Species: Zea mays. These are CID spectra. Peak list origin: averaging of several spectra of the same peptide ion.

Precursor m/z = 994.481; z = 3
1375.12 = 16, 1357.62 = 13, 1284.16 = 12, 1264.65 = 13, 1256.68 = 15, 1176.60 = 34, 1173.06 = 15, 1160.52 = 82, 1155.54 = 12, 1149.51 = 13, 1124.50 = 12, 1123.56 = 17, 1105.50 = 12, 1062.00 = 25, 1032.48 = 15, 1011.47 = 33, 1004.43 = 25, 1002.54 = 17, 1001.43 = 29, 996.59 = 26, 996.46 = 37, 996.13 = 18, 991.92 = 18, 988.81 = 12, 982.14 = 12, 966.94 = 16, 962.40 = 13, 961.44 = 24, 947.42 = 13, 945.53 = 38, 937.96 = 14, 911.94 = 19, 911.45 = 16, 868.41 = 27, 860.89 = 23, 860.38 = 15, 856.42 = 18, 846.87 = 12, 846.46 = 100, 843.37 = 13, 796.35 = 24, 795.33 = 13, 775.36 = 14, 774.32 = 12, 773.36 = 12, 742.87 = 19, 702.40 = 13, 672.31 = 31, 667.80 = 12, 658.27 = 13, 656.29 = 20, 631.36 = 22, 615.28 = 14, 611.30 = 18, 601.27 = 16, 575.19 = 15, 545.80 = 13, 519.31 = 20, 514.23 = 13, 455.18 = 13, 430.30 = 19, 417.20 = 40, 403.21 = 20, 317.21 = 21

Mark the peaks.
846.46  y10+
1160.52  b13+
417.20  b4+
945.53  y11+
1176.60  y14+
672.31  b7+
961.44  b10+
631.36  y7+
317.21  y3+
911.94  y20++ iso1
430.30  y4+
1002.54  y12+
911.45  y20++
601.27  b6+
1375.12  y31-H2O++
966.94  y22-NH3++
860.38  b9+
1032.48  b11+
937.96  y21-H2O++
702.40  y8+
514.23  b5+
988.81  precursor-NH3+++
773.36  b8+
1155.54  y26++

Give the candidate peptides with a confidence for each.
  ITSDPSATSTAGASSQQQSSSGVGSAGGSLLGK [secure]